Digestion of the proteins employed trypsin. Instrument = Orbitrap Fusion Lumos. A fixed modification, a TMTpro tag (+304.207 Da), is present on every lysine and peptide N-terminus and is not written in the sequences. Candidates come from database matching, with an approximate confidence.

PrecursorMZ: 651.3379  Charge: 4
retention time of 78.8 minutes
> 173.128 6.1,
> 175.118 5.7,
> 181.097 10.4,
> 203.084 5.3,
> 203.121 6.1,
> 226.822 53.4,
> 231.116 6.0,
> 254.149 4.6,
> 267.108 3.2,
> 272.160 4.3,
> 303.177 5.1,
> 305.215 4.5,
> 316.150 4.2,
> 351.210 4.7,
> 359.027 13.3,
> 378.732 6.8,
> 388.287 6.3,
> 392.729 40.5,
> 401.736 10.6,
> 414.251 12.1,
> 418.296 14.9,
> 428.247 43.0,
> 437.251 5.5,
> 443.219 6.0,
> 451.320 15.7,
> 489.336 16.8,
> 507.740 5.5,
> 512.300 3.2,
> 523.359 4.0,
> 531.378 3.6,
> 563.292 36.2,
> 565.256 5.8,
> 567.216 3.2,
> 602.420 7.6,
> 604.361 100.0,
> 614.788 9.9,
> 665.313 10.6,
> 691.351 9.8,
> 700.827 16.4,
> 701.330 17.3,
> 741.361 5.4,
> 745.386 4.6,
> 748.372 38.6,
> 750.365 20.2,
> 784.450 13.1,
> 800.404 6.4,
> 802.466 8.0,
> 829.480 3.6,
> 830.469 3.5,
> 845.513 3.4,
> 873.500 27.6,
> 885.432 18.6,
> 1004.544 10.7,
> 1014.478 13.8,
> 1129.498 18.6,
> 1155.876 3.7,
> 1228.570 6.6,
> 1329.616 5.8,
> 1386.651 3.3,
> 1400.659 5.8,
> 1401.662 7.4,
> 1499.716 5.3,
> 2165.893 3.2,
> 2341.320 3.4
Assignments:
175.12: y1+
203.08: internal AM
203.12: internal MV-CO
231.12: internal MV
254.15: internal VAT-H2O
267.11: internal EH
272.16: internal VAT
303.18: y2+
305.22: tag ion
316.15: internal TVD
418.30: b1+
443.22: y7++
489.34: b2+
507.74: y8++
563.29: y4+
565.26: y9++
604.36: b3+
614.79: y10++
665.31: y11++
691.35: y5+
700.83: y12++
701.33: y12++ isotope
741.36: y13-H2O++
748.37: y6+
750.37: y13++
784.45: b5-H2O+
802.47: b5+
873.50: b6+
885.43: y7+
1004.54: b7+
1014.48: y8+
1129.50: y9+
1228.57: y10+
1329.62: y11+
1400.66: y12+
1401.66: y12+ isotope
1499.72: y13+
Shortlist:
1. LADPTAMVVATVDEHGQPYQR, 99%
Modifications: only the fixed ones | Error: +1.7 ppm | Matched intensity: 64% | Bond coverage: 18 of 20 | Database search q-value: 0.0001 | Neutral mass: 2601.322 Da | Order not fixed by the main ion series: P4-T5, P18-Y19